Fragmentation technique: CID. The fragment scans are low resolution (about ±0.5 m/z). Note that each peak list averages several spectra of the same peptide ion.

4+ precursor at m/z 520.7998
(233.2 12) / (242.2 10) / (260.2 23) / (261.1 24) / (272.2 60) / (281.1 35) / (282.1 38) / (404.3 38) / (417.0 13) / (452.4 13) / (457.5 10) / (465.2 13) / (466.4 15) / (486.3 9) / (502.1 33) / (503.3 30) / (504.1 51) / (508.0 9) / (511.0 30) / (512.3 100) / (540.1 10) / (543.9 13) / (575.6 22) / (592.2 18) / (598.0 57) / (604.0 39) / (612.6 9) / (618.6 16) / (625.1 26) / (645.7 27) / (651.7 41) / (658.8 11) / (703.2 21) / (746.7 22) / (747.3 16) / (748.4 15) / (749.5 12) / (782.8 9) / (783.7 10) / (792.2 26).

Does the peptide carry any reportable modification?
Nope.

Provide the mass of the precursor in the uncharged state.
2079.170 Da = 4 × (m/z − 1.00728).

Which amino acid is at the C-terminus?
Arginine (R).

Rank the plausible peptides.
KVSHHSGVVALTRPIPEPR 99%

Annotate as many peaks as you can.
- y2, 272.2
- y18^3, 651.7
- b17^3, 604.0
- b10^2, 502.1
- b15^2, 792.2
- y11^2, 625.1
- y10^2, 575.6
- y14^2, 746.7
- y13^2, 703.2
- y17^3, 618.6
- b9^2, 466.4
- b8^2 or y11^3, 417.0
- b4, 452.4
- y15^3, 543.9
- b9-H2O^2, 457.5
- y9^2, 540.1

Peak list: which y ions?
y2, y9, y10, y11, y13, y14, y15, y17 and y18.

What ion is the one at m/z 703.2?
What appears at m/z 703.2 is y13^2, namely the last 13 residues (GVVALTRPIPEPR), charge 2+.

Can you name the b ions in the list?
b4, b9, b10, b15 and b17.